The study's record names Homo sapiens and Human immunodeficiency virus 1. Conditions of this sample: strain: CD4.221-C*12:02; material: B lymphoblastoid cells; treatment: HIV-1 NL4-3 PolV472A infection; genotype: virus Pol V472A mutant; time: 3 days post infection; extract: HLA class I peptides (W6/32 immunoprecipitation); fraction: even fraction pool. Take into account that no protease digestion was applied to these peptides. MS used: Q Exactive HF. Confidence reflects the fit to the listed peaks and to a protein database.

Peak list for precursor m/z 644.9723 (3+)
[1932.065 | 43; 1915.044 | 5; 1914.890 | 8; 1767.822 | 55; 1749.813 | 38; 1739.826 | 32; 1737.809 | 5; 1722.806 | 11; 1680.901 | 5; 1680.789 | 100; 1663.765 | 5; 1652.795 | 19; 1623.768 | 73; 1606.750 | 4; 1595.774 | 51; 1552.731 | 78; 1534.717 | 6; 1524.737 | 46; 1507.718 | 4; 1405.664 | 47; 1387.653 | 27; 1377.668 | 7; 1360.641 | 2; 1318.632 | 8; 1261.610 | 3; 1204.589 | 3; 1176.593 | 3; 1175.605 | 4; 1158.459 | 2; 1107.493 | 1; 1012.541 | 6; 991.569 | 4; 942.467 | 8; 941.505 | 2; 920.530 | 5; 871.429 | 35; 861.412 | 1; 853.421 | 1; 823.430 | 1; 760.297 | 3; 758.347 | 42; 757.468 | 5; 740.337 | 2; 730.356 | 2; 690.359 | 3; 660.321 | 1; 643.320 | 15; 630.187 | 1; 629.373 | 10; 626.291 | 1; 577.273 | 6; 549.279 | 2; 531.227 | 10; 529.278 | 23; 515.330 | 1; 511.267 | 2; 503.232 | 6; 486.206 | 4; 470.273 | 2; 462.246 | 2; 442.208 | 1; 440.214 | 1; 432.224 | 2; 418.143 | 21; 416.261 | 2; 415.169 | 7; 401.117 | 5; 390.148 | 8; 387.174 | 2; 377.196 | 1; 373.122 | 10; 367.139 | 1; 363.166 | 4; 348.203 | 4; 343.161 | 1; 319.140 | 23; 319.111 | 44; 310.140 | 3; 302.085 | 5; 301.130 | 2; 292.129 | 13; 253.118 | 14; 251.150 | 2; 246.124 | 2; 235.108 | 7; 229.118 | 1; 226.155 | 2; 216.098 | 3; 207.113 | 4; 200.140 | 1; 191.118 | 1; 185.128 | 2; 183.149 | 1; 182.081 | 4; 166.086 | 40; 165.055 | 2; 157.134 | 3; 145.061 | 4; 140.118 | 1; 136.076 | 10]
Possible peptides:
  RAIEMERGNFGGSFAGSF: 0.99
Chemical formula: C84H125N25O26S
Monoisotopic mass: 1931.8948 Da
Error: +0.1 ppm
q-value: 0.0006
Protein: Heterogeneous nuclear ribonucleoprotein M (HNRNPM, P52272)
Location: 621-638
Protein's organism: Homo sapiens
Stretches of unproven order: R1-E4, M5-E6, R7-F10
Ions assigned:
b16 1680.789
b14 1552.731
b15 1623.768
b17 1767.822
a15 1595.774
b13 1405.664
a14 1524.737
y1 166.086
b17-H2O 1749.813
a17 1739.826
b13-H2O 1387.653
int(GNF) 319.140
a16 1652.795
y2 253.118
y3-H2O 292.129
b12 1318.632
a13 1377.668
y2-H2O 235.108
b14-H2O 1534.717
b16-NH3 1663.765
y4-H2O 363.166
int(GS) 145.061
b15-NH3 1606.750
b11 1261.610
b10 1204.589
int(AI-CO) 157.134
int(AGS) 216.098
y3 310.140
a10 1176.593
b4 470.273
b6 730.356
int(AI) 185.128
Likely co-fragmented peptide: EERNLLSVAYKNVIGAR/3 at m/z 644.69, with y4 416.261, y5 515.330, y6 629.373, y7 757.468, y8 920.530, b8 941.505, y9 991.569, b9 1012.541, b10 1175.605